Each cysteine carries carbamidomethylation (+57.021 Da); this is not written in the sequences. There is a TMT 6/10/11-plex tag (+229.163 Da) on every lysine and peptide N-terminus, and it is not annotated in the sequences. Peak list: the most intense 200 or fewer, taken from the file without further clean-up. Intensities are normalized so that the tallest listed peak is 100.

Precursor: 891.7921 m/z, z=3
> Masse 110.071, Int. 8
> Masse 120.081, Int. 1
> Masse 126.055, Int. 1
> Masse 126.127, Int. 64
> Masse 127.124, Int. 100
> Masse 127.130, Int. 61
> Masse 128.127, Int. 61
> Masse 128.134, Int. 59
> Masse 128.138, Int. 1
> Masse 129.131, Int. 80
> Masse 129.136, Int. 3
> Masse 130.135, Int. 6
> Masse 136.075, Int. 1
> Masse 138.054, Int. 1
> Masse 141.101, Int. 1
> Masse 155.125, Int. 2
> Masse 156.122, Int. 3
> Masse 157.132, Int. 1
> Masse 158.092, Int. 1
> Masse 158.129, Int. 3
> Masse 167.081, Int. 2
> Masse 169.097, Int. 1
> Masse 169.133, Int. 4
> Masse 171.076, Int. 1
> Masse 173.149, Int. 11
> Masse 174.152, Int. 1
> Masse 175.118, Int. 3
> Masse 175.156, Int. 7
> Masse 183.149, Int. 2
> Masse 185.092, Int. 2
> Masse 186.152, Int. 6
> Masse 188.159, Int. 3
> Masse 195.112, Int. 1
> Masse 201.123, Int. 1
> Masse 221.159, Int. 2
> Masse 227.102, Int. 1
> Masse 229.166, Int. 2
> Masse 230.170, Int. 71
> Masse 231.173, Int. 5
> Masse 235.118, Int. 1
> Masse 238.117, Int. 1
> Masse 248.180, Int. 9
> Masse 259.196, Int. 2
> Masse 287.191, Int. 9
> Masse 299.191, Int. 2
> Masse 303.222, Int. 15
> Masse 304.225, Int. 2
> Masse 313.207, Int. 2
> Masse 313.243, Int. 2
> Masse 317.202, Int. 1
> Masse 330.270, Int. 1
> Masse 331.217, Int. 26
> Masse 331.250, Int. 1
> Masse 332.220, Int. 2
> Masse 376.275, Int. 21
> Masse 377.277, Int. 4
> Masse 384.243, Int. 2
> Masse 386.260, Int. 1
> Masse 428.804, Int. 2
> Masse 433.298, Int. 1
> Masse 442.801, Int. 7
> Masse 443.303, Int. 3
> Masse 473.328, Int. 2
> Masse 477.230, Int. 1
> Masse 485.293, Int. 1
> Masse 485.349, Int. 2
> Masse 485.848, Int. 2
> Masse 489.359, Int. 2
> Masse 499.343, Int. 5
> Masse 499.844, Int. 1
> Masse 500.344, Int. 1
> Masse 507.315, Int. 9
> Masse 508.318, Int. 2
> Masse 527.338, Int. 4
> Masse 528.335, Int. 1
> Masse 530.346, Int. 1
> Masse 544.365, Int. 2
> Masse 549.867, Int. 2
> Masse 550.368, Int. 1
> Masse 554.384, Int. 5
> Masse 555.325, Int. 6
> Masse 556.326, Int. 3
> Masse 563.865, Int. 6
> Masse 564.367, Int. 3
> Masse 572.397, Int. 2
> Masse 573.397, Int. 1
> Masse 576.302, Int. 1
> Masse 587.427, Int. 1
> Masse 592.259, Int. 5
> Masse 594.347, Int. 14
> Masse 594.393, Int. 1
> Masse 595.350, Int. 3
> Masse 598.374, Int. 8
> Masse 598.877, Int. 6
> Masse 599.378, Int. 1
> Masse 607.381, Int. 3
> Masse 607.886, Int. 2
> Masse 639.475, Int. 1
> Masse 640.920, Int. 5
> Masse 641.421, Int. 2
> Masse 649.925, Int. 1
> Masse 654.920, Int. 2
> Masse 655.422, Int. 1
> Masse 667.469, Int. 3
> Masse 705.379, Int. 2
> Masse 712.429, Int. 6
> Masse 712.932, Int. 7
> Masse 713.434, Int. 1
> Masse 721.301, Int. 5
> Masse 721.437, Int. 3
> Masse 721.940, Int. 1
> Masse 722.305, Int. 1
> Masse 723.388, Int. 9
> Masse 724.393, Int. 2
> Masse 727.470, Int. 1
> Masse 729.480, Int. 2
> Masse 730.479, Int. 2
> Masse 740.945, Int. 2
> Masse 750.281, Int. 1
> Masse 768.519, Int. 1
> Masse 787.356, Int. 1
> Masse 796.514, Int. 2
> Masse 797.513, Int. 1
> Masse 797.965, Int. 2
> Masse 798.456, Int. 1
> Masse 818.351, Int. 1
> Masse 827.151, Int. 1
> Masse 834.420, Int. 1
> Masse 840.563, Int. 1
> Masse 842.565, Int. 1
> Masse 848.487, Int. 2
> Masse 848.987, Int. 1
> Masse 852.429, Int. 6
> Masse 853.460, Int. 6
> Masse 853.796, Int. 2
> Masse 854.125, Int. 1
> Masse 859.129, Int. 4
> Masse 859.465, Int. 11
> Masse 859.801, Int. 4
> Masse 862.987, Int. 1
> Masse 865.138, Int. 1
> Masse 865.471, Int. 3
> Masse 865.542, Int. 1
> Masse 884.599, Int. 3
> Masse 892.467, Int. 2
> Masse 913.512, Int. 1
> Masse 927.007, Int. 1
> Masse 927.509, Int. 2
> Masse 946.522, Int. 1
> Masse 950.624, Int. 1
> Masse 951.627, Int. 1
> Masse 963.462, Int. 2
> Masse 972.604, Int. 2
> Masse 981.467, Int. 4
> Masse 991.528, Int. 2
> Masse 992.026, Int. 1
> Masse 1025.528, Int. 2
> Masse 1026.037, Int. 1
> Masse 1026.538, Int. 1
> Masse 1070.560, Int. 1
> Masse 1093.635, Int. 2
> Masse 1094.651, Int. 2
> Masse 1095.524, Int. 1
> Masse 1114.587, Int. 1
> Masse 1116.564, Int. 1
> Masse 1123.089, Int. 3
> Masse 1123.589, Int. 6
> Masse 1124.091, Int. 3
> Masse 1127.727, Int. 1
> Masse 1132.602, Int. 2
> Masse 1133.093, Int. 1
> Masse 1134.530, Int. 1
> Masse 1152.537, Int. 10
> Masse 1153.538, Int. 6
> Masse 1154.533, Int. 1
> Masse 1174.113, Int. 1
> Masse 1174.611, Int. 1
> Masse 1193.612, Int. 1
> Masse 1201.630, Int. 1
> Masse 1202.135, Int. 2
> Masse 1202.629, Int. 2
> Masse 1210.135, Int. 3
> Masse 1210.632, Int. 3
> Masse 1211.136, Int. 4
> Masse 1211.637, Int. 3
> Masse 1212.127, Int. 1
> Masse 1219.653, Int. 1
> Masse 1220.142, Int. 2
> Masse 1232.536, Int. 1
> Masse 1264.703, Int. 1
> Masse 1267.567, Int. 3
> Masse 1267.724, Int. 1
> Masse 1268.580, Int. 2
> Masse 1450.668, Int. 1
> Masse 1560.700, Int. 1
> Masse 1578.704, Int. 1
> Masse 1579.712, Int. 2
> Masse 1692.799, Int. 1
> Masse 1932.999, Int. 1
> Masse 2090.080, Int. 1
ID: TPVKLES(+79.97)IDGNEEESMK
Confidence: very high, 99%
Calculated monoisotopic mass: 2672.3589 Da
Error: -1.6 ppm
Matched intensity: 75%
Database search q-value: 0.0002
Source protein: Gem-associated protein 5 (GEMIN5, Q8TEQ6)
Position in protein: 751-767
Organism: Homo sapiens
Order not shown by the fragments: P2-V3, S7-I8
Identified fragments: reporter ion 126.13, reporter ion 127.12, reporter ion 127.13, reporter ion 128.13, reporter ion 128.13, reporter ion 128.14, reporter ion 129.13, reporter ion 129.14, reporter ion 130.14, intact tag 230.17, intact tag M+1 231.17, a1 303.22, a1 M+1 304.23, b1 331.22, b1 M+1 332.22, y1 376.28, y1 M+1 377.28, b4(2+) 442.80, b4(2+) M+1 443.30, b5(2+) 499.34, b5(2+) M+1 499.84, b5(2+) M+2 500.34, y2 507.32, y2 M+1 508.32, b3 527.34, PVK internal 554.38, b6(2+) 563.87, b6(2+) M+1 564.37, y3 594.35, y3 M+1 595.35, b7-H3PO4(2+) 598.37, b7-H3PO4(2+) M+1 598.88, b7-H3PO4(2+) M+2 599.38, b8-H3PO4(2+) 654.92, b8-H3PO4(2+) M+1 655.42, PVKL internal 667.47, y4-H2O 705.38, b9-H3PO4(2+) 712.43, b9-H3PO4(2+) M+1 712.93, b9-H3PO4(2+) M+2 713.43, y4 723.39, y4 M+1 724.39, b10-H3PO4(2+) 740.95, PVKLE internal 796.51, PVKLE internal M+1 797.51, b11-H3PO4(2+) 797.97, y5-H2O 834.42, y5 852.43, p-H3PO4(3+) 859.13, p-H3PO4(3+) M+1 859.47, p-H3PO4(3+) M+2 859.80, b4 884.60, b13-H3PO4(2+) 927.01, b13-H3PO4(2+) M+1 927.51, y6-H2O 963.46, y6 981.47, b14-H3PO4(2+) 991.53, b14-H3PO4(2+) M+1 992.03, y7 1095.52, y16-H3PO4(2+) 1123.09, y16-H3PO4(2+) M+1 1123.59, y16-H3PO4(2+) M+2 1124.09, y8-H2O 1134.53, y8 1152.54, y8 M+1 1153.54, y8 M+2 1154.53, y9 1267.57, y9 M+1 1268.58, y12-H3PO4 1578.70, y12-H3PO4 M+1 1579.71

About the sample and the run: Biological source: Homo sapiens. Recorded for this sample: strain: HuCCT1; material: biliary tract cancer cells; extract: IMAC phosphopeptide enrichment. Digestion protease: trypsin. MS/MS acquired on Q Exactive.